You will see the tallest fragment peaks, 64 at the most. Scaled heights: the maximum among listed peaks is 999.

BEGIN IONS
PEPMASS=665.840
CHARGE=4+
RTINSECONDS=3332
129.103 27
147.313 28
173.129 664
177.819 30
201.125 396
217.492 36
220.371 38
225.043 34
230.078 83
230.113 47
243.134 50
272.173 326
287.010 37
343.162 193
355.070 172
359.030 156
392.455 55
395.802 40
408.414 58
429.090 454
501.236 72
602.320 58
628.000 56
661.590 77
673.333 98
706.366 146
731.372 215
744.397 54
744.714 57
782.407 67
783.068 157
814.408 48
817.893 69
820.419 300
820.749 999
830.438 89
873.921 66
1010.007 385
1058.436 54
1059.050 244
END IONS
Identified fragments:
- 817.893: y13 2+
- 1010.007: y17 2+
- 744.397: y19 3+ +IV
- 820.749: y21 3+ +ND
- 201.125: b2 +TV
- 129.103: y1-H2O
- 782.407: b8-H2O
- 173.129: a2
- 661.590: precursor-NH3 4+
- 230.078: internal ND
- 343.162: internal NDI
Shortlist:
* TVNDIVSALLN[+0.9840]AEDEKREEEKEK 60%

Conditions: The sample analysed here came from Homo sapiens. Proteins were proteolysed with trypsin. Fragmentation: HCD.